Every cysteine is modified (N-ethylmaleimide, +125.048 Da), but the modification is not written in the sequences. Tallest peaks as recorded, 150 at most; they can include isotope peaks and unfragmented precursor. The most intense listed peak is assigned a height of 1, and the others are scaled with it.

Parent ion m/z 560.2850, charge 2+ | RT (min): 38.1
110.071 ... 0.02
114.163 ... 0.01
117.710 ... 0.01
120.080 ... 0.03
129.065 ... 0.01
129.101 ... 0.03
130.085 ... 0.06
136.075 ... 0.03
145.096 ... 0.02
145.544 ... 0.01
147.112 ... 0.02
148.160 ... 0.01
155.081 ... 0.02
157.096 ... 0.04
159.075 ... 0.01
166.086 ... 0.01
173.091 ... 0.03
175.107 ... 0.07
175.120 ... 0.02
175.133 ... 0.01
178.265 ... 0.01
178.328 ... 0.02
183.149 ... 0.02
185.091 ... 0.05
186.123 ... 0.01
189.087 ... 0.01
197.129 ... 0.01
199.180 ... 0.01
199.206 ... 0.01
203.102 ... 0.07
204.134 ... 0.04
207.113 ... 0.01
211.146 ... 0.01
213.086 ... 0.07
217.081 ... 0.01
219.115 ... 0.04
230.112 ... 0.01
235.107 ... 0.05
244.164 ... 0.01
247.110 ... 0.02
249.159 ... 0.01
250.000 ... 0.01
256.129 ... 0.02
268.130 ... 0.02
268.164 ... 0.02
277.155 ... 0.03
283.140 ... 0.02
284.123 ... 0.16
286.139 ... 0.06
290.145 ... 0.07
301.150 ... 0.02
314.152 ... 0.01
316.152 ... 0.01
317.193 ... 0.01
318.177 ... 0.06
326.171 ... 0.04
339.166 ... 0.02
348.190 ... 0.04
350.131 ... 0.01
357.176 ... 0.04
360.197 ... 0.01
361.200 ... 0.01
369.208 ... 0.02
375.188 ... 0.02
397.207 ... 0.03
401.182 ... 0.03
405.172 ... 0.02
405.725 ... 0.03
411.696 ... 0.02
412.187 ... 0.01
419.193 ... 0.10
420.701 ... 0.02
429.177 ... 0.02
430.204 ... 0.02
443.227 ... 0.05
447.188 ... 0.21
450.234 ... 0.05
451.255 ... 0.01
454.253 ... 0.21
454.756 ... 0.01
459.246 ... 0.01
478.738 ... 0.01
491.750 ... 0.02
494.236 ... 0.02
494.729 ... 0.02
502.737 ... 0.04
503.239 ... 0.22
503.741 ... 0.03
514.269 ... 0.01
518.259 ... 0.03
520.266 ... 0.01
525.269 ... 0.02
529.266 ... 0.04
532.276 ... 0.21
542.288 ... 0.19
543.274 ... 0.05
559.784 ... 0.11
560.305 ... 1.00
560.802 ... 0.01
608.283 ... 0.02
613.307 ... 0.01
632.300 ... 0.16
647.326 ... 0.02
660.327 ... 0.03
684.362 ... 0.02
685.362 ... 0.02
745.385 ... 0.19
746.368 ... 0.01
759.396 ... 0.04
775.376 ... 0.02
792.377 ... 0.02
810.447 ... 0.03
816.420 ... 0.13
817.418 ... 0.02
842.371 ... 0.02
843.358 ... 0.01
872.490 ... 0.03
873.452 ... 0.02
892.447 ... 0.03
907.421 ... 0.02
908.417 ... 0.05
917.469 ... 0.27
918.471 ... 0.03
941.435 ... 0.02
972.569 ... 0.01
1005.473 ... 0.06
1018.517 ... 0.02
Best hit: TTTALNLDDR
How sure: 99%
Mods: none; Calculated monoisotopic mass: 1118.5568 Da; Mass error: -1.2 ppm; Bonds covered: 9 of 9; Measured neutral mass: 1118.555 Da
Peaks accounted for: 917.47 (y8) | 745.39 (y6) | 632.30 (y5) | 816.42 (y7) | 175.11 (a2) | 203.10 (b2) | 290.15 (y2) | 286.14 (b3-H2O) | 450.23 (y8-H2O²⁺) | 185.09 (b2-H2O) | 357.18 (b4-H2O) | 518.26 (y4) | 918.47 (y8 iso1) | 175.12 (y1) | 405.17 (y3) | 1018.52 (y9) | 817.42 (y7 iso1) | 375.19 (b4)

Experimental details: The study's record names Yarrowia lipolytica and Rhodotorula toruloides. Sample conditions: strain: IFO0880; material: cells; method: label-free data-dependent acquisition, Orbitrap Fusion Lumos. enzyme=trypsin. Fragmentation = HCD.